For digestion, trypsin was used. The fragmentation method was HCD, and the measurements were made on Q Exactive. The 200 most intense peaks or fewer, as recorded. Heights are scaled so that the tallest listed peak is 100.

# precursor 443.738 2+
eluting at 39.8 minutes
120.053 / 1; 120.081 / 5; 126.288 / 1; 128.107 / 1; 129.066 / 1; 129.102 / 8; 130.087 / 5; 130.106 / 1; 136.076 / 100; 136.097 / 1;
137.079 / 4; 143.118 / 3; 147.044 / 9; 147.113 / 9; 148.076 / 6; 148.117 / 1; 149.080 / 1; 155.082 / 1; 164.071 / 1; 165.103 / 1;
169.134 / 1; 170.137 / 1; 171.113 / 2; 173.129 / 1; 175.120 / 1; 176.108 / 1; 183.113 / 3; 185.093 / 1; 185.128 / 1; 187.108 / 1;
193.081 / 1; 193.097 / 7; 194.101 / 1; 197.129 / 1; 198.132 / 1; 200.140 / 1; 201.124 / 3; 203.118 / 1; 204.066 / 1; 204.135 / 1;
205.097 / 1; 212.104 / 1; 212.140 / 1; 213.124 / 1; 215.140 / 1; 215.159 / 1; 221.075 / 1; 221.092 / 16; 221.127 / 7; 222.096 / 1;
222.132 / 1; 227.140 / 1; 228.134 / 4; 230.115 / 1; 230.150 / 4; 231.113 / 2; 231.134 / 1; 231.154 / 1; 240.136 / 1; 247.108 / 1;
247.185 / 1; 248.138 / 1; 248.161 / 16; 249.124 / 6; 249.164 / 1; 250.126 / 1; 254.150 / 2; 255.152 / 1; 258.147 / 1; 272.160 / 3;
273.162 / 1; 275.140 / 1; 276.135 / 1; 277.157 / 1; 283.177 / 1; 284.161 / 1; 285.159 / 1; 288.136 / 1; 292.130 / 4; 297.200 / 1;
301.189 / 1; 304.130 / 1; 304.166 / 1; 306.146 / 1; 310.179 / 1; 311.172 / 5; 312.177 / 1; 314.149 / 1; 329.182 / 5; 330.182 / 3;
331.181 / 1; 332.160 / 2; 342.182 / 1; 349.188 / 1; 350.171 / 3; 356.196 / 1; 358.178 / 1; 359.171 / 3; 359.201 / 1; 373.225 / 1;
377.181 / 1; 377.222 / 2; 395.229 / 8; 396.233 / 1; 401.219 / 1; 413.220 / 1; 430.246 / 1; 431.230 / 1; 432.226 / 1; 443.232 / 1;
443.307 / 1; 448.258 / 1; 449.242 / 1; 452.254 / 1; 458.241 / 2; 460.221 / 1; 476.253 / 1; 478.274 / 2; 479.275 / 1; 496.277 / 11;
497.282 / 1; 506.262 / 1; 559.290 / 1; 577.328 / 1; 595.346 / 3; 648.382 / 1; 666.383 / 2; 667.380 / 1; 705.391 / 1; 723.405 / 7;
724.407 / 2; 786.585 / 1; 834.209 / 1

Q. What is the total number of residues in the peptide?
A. Residue count: 8.

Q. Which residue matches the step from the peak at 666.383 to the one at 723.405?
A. A difference of 57.022 is observed; it matches glycine (G), residue mass 57.021.

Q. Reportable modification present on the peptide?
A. None.

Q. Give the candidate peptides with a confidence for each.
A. YGAVTFTK (99%)

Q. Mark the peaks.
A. 120.081 Imm-F | 129.066 internal-GA | 129.102 y1-H2O | 130.087 y1-NH3 | 130.106 y1-H2O isotope | 136.076 Imm-Y | 137.079 Imm-Y isotope | 143.118 internal-AV-CO | 147.113 y1 | 148.117 y1 isotope | 171.113 internal-AV | 173.129 internal-VT-CO | 183.113 internal-VT-H2O | 193.097 a2 | 194.101 a2 isotope | 201.124 internal-VT | 221.092 b2 | 221.127 internal-TF-CO | 222.096 b2 isotope | 222.132 internal-TF-CO isotope | 228.134 internal-GAV | 230.150 y2-H2O | 231.113 internal-TF-H2O | 231.134 y2-NH3 | 231.154 y2-H2O isotope | 248.161 y2 | 249.124 internal-TF | 249.164 y2 isotope | 250.126 internal-TF isotope | 254.150 internal-AVT-H2O | 255.152 internal-AVT-H2O isotope | 272.160 internal-AVT | 273.162 internal-AVT isotope | 292.130 b3 | 329.182 internal-GAVT | 332.160 internal-TFT-H2O | 350.171 internal-TFT | 377.222 y3-H2O | 395.229 y3 | 396.233 y3 isotope | 449.242 internal-VTFT | 496.277 y4 | 497.282 y4 isotope | 595.346 y5 | 666.383 y6 | 667.380 y6 isotope | 705.391 y7-H2O | 723.405 y7 | 724.407 y7 isotope

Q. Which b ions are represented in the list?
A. b2 and b3.

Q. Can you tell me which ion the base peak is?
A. mz=136.076; ion=Imm-Y; description=the immonium ion of tyrosine

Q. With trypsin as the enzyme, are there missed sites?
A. It has none.

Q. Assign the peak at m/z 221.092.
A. m/z 221.092 is identified as b2, representing the first 2 residues (YG), charge 1+.